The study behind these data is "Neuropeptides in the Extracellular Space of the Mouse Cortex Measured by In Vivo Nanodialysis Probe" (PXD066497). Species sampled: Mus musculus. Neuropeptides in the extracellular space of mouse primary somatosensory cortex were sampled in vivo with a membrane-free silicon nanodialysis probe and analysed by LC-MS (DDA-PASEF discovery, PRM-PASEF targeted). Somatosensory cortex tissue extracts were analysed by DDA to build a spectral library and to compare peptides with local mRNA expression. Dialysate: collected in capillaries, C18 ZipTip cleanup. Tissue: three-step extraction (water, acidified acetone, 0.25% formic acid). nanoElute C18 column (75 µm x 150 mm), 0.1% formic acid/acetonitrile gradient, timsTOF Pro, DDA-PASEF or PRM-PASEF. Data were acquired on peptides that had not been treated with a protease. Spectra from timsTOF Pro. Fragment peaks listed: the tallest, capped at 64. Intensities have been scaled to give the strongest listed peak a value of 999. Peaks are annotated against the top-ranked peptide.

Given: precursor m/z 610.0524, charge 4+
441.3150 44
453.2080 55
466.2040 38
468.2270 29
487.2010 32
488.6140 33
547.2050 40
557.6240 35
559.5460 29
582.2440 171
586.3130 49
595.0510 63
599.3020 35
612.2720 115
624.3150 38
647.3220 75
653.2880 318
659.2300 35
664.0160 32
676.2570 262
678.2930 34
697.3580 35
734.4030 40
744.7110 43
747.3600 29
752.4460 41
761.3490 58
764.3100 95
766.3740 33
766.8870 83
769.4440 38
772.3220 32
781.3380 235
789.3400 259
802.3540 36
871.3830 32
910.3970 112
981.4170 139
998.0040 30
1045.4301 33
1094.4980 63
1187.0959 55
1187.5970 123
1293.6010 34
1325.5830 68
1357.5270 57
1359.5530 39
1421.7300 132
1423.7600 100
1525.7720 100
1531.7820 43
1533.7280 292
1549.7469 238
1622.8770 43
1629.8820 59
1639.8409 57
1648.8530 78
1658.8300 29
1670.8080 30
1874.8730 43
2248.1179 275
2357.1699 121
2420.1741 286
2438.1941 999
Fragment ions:
441.3150,int KAKL
453.2080,y3
547.2050,b4
582.2440,y4
599.3020,b10-H2O++
647.3220,y11++
653.2880,y5
659.2300,b5-NH3
676.2570,b5
761.3490,a6
764.3100,y6-NH3
766.8870,y13-NH3++
772.3220,b6-NH3
781.3380,y6
789.3400,b6
871.3830,b7-NH3
910.3970,y7
981.4170,y8
1094.4980,y9
1421.7300,y12
1531.7820,y13-H2O
1639.8409,b14-NH3
1648.8530,y14
2248.1179,y19
Proposed peptide: [+42.0106]-M[+15.9949]DKNELVQKAKLAEQAERYD
Certainty: 99%
Modified residues: acetylation on the N-terminus and oxidation on M1
Elemental formula: C103H169N29O37S
Theoretical neutral mass: 2436.1955 Da
Precursor mass error: -6.1 ppm
Matched intensity: 43%
Observed mass: 2436.180 Da